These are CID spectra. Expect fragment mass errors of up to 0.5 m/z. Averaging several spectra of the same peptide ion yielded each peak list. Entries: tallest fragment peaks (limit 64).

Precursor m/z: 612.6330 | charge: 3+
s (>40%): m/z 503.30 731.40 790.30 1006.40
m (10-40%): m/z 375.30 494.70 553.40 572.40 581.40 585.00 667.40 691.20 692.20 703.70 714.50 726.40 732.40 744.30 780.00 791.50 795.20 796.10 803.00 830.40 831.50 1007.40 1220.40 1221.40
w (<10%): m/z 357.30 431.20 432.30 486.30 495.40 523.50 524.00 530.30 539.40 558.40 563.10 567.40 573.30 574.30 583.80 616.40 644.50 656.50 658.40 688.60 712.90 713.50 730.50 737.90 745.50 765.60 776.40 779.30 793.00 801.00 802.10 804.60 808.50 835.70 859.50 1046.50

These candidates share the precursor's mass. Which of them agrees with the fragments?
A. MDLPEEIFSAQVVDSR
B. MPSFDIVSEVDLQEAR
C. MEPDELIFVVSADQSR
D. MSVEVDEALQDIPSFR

MPSFDIVSEVDLQEAR, choice B. How many b and y ions does each candidate match? 3 for A, 13 for B, 1 for C and 3 for D.

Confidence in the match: firm
Labelled peaks: 375.30 = y3; 486.30 = y4-NH3; 494.70 = b9-H2O²⁺; 503.30 = y4; 524.00 = y9²⁺; 553.40 = b10²⁺; 616.40 = y5; 658.40 = b12-H2O²⁺; 667.40 = b12²⁺; 691.20 = b6; 692.20 = b6 13C; 731.40 = y6 or b13²⁺; 790.30 = b7; 804.60 = y14²⁺; 830.40 = y7; 831.50 = b15²⁺; 1006.40 = b9; 1007.40 = b9 13C; 1046.50 = y9; 1220.40 = b11; 1221.40 = b11 13C